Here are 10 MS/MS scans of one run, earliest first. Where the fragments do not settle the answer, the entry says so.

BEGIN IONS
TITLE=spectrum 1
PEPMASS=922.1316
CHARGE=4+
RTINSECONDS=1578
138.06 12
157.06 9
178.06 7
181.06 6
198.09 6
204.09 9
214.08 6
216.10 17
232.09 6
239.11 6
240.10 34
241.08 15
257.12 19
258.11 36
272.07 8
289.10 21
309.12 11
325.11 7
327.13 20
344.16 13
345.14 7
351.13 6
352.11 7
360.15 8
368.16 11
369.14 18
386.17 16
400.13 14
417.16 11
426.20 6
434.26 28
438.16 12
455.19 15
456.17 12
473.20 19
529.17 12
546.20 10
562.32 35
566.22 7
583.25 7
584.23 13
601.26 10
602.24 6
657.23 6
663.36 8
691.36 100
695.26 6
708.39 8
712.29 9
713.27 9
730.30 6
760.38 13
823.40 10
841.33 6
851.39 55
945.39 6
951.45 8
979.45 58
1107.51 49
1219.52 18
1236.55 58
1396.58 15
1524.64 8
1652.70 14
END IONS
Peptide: [+304.2071]-EQEC[+57.0215]QQEC[+57.0215]QQESQQESQQESQQEQQGS[-18.0106]S
How sure: speculative, 20%
Other candidates: [+304.2071]-EQEC[+57.0215]QQEC[+57.0215]QQESQQESQQESQQEQQGSS[-18.0106] (speculative, 20%)
Identified fragments (best match):
y2-H2O	157.06
int(SQ-H2O)	198.09
y3-H2O	214.08
int(SQ)	216.10
y3	232.09
int(QE-H2O)	240.10
int(QQ)	257.12
int(QE)	258.11
int(C[+57.0215]Q)	289.10
int(QES-H2O)	327.13
int(SQQ)	344.16
int(QES)	345.14
y4	360.15
int(QQE-H2O)	368.16
int(QQE)	386.17
int(C[+57.0215]QQ)	417.16
b1	434.26
int(QQES)	473.20
int(QEC[+57.0215]Q)	546.20
b2	562.32
a3	663.36
b3	691.36
a4	823.40
b4	851.39
a5	951.45
b5	979.45
b6	1107.51
b7-NH3	1219.52
b7	1236.55
b8	1396.58
b9	1524.64
b10	1652.70

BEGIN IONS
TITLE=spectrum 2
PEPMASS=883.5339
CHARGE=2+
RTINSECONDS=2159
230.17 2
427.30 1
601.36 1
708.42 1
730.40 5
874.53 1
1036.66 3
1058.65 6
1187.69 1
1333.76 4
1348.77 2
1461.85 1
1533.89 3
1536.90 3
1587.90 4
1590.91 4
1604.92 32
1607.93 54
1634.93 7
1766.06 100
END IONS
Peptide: [+304.2071]-ALK[+304.2071]DADAK[+304.2071] + a sodium ion in place of a proton (+21.982 Da) (site open)
How sure: tentative, 40%
Identified fragments:
y4	730.40
parent-H2O++	874.53
b4	1036.66
parent	1766.06

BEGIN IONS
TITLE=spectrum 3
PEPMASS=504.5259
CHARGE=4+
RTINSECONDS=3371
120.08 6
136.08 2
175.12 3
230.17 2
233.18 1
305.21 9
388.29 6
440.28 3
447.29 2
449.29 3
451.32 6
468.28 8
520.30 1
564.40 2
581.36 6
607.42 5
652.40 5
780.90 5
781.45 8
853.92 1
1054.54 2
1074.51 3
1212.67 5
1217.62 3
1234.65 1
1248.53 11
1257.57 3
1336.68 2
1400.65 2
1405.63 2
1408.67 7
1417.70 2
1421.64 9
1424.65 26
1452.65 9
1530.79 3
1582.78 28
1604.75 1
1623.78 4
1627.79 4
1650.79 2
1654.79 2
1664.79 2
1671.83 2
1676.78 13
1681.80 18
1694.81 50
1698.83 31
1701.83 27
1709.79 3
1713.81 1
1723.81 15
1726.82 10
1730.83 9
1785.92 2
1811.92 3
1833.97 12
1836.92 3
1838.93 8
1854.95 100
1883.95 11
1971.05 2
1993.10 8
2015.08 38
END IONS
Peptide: [+304.2071]-YLAEFATGNDRK[+304.2071] with a sodium ion in place of a proton (+21.982 Da) (unlocalised)
How sure: tentative, 40%
Identified fragments:
imm(F)	120.08
imm(Y)	136.08
whole tag	305.21
a1	440.28
y1	451.32
b1	468.28
b2	581.36
y2	607.42
b3	652.40
y8	1212.67
b10	1408.67
y10-NH3	1417.70
y11-NH3	1530.79
parent	2015.08

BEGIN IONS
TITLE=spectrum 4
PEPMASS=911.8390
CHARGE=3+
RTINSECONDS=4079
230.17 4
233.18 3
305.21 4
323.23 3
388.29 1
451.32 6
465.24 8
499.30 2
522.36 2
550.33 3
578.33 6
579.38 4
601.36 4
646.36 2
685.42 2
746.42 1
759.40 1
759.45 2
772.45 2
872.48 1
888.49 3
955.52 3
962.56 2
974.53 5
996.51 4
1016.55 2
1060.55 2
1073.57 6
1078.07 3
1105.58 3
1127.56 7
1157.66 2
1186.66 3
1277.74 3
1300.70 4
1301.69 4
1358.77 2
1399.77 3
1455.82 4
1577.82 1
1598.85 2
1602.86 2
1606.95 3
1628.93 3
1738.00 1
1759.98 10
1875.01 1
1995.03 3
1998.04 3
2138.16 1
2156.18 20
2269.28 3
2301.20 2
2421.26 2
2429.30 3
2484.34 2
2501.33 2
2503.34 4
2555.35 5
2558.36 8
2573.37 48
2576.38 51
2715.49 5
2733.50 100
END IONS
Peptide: [+304.2071]-C[+57.0215]IPALDSLK[+304.2071]PANEDQK[+304.2071] and a sodium ion in place of a proton (+21.982 Da), position not fixed by the fragments
How sure: good, 90%
Identified fragments:
whole tag	305.21
y1	451.32
b1	465.24
a2	550.33
b2	578.33
y2	579.38
b4	746.42
b6	974.53
b14++	1078.07
y7	1127.56
b9	1606.95
y10	1759.98
y11	1875.01
y14-H2O	2138.16
y14	2156.18
y15	2269.28
parent	2733.50

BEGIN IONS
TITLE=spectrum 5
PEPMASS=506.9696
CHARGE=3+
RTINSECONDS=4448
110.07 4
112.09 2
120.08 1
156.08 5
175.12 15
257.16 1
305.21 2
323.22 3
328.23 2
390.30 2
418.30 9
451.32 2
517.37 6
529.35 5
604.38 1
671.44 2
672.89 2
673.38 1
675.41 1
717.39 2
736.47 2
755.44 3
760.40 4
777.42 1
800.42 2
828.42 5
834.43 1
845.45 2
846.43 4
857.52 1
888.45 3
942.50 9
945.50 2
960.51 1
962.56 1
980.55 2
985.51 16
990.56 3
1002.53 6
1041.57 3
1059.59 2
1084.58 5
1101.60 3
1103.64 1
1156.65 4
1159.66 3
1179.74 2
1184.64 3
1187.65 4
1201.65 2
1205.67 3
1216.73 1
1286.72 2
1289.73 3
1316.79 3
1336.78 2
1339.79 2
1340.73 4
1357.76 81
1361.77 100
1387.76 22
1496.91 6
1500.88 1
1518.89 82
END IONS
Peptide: [+304.2071]-IVPGAPELLQR + a sodium ion in place of a proton (+21.982 Da) (site open)
How sure: good, 90%
Identified fragments:
imm(R-NH3)	112.09
y1	175.12
whole tag	305.21
a1	390.30
b1	418.30
b2	517.37
y4	529.35
b4	671.44
y6-NH3	760.40
y6	777.42
y8-NH3	888.45
a7	962.56
y9-NH3	985.51
b7	990.56
y9	1002.53
y10-NH3	1084.58
y10	1101.60
b8	1103.64
b9	1216.73
parent	1518.89

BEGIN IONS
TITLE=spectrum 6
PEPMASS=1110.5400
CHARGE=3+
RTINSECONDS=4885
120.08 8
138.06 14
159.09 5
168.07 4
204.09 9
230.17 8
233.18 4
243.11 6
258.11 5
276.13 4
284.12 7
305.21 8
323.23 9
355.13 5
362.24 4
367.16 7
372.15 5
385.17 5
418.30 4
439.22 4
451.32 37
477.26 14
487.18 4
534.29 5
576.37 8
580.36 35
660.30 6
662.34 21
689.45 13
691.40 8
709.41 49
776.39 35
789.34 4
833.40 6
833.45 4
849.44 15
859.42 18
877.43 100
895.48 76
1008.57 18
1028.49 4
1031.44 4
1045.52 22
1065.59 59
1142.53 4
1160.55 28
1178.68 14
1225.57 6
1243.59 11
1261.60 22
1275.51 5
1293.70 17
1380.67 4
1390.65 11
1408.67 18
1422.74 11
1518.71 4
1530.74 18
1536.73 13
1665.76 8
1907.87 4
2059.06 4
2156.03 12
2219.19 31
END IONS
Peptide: [+304.2071]-GN[+0.9840]GQNTPADTFQENQEDLGLWEEK[+304.2071]
How sure: firm, 99%
Identified fragments:
imm(F)	120.08
imm(W)	159.09
int(QN)	243.11
int(QE)	258.11
int(FQ)	276.13
int(PAD)	284.12
whole tag	305.21
b1	362.24
int(QEN)	372.15
int(TPAD)	385.17
y1	451.32
b2	477.26
int(NQED)	487.18
b3	534.29
y2	580.36
int(PADTFQ)	660.30
b4	662.34
y3-H2O	691.40
y3	709.41
b5	776.39
a6	849.44
b6-H2O	859.42
b6	877.43
y4	895.48
y5	1008.57
b8-NH3	1028.49
b8	1045.52
y6	1065.59
b9-H2O	1142.53
b9	1160.55
y7	1178.68
b10-H2O	1243.59
b10	1261.60
y8	1293.70
a11	1380.67
b11-H2O	1390.65
b11	1408.67
y9	1422.74
b12-H2O	1518.71
b12	1536.73
b13	1665.76
b15	1907.87

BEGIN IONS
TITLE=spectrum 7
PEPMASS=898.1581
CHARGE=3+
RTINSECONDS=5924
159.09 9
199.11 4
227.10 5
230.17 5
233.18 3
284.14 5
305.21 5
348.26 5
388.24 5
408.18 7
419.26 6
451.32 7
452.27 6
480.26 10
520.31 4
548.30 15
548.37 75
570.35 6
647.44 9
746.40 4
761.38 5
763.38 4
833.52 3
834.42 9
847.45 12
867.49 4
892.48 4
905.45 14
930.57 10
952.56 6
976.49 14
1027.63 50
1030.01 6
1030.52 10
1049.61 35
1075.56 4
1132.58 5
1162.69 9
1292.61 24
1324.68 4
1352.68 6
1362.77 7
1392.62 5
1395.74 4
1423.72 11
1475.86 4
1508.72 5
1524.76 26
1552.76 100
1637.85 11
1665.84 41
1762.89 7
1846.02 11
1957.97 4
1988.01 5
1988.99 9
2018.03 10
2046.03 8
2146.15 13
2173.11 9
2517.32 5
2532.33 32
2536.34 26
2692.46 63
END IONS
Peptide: [+304.2071]-NEPTTPSWLAEIPPWVPK[+304.2071] + a sodium ion in place of a proton (+21.982 Da) (site open)
How sure: good, 90%
Identified fragments:
imm(W)	159.09
int(PT)	199.11
int(EP)	227.10
int(PW)	284.14
whole tag	305.21
b1	419.26
y1	451.32
int(PPWV)	480.26
a2	520.31
b2	548.30
y2	548.37
y3	647.44
b4	746.40
y4	833.52
b5	847.45
parent-NH3+++	892.48
y5	930.57
y6	1027.63
y9	1362.77
y10	1475.86
a11	1524.76
b11	1552.76
a12	1637.85
b12	1665.84
b13	1762.89
y13	1846.02
a15	2018.03
b15	2046.03
parent	2692.46

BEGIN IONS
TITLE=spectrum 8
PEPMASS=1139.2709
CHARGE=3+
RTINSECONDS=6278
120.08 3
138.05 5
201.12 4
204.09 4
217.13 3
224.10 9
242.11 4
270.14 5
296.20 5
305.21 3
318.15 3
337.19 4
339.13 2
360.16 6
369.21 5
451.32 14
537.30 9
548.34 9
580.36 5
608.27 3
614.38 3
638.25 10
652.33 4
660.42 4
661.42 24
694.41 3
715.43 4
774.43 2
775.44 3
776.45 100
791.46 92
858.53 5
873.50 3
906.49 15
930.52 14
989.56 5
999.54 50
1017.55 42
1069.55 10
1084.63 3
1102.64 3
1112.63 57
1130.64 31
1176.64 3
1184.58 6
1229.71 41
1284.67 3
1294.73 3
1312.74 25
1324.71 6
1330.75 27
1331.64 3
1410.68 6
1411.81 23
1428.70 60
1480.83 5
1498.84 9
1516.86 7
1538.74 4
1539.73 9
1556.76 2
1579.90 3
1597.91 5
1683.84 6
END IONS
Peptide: [+304.2071]-SGVIDPGSIVTVSVMLQPFDYDPNEK[+304.2071]
How sure: firm, 99%
Identified fragments:
imm(F)	120.08
int(SI)	201.12
int(PGS-H2O)	224.10
int(PGS)	242.11
whole tag	305.21
int(SVM)	318.15
int(PFD)	360.16
y1	451.32
b3	548.34
y2	580.36
int(PFDYD)	638.25
b4	661.42
y3	694.41
y4-NH3	774.43
b5	776.45
y4	791.46
b6	873.50
y5	906.49
b7	930.52
a8	989.56
b8-H2O	999.54
b8	1017.55
y6	1069.55
a9	1102.64
b9-H2O	1112.63
b9	1130.64
y7	1184.58
b10	1229.71
b11-H2O	1312.74
b11	1330.75
y8	1331.64
y9-H2O	1410.68
b12-H2O	1411.81
y9	1428.70
b13-H2O	1498.84
b13	1516.86
y10-H2O	1538.74
y10-NH3	1539.73
y10	1556.76
b14-H2O	1597.91

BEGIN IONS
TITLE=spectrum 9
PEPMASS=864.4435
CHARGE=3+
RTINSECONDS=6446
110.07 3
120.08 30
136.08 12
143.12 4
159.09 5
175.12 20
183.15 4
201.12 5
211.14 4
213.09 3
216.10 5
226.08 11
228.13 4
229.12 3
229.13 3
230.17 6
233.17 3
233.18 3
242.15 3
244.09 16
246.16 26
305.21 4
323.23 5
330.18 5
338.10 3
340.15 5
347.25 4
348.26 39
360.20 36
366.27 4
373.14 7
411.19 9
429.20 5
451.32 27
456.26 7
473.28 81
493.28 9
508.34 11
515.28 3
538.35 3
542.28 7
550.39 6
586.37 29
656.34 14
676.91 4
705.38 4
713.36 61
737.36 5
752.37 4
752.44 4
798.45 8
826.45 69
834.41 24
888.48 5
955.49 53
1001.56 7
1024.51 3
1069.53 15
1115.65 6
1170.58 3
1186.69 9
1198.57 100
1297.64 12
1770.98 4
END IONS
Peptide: [+304.2071]-GMYGIENEVFLSLPC[+47.9847]ILNAR
How sure: good, 90%
Identified fragments:
imm(F)	120.08
imm(Y)	136.08
y1	175.12
int(LP-CO)	183.15
int(LS)	201.12
int(LP)	211.14
int(EN-CO)	216.10
int(EN-H2O)	226.08
int(LN)	228.13
int(EV)	229.12
y2-NH3	229.13
int(EN)	244.09
y2	246.16
whole tag	305.21
y3	360.20
int(ENE)	373.14
y4-NH3	456.26
y4	473.28
b2	493.28
y5	586.37
b3	656.34
b4	713.36
y6	737.36
a5	798.45
b5	826.45
y7	834.41
b6	955.49
b7	1069.53
a8	1170.58
b8	1198.57
b9	1297.64

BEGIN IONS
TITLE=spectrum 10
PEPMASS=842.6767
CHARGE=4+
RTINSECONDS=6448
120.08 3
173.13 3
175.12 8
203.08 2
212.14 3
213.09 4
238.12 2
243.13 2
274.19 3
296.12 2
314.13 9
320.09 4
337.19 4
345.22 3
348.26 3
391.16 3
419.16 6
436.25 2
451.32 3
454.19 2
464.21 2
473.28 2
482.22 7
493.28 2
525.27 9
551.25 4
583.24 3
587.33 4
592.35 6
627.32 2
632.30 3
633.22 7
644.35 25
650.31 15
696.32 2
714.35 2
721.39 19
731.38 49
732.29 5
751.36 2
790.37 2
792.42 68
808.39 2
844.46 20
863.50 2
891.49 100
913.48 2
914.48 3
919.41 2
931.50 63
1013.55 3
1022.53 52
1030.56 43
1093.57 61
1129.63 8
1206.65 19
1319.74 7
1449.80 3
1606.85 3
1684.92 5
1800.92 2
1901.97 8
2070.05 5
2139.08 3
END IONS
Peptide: [+304.2071]-MGVEAVMALLEGTPDTP[+15.9949]AC[+57.0215]VVSLSGNTAVR picked at isotope +2
How sure: fair, 75%
Other candidates: [+304.2071]-MGVEAVMALLEGTP[+15.9949]DTPAC[+57.0215]VVSLSGNTAVR picked at isotope +2 (speculative, 15%)
Identified fragments (best match):
y1	175.12
int(MA)	203.08
int(PD)	213.09
int(LE)	243.13
y2	274.19
int(TPD-H2O)	296.12
int(TPD)	314.13
y3	345.22
b1	436.25
b2	493.28
b3	592.35
b4	721.39
b5	792.42
a6	863.50
b6	891.49
b7	1022.53
b8	1093.57
b9	1206.65
b10	1319.74
b13	1606.85
b15-H2O	1800.92
b16-H2O	1901.97

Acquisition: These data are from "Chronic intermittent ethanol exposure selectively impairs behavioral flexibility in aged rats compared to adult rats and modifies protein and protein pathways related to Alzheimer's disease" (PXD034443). This one is from Rattus norvegicus. Conditions of this sample: material: hippocampus; time: aged (70 weeks old at start); tmt mix: ethanol gavage and water gavage rats; fraction: 9. Enzyme used for proteolysis: trypsin. Spectra from Q Exactive HF.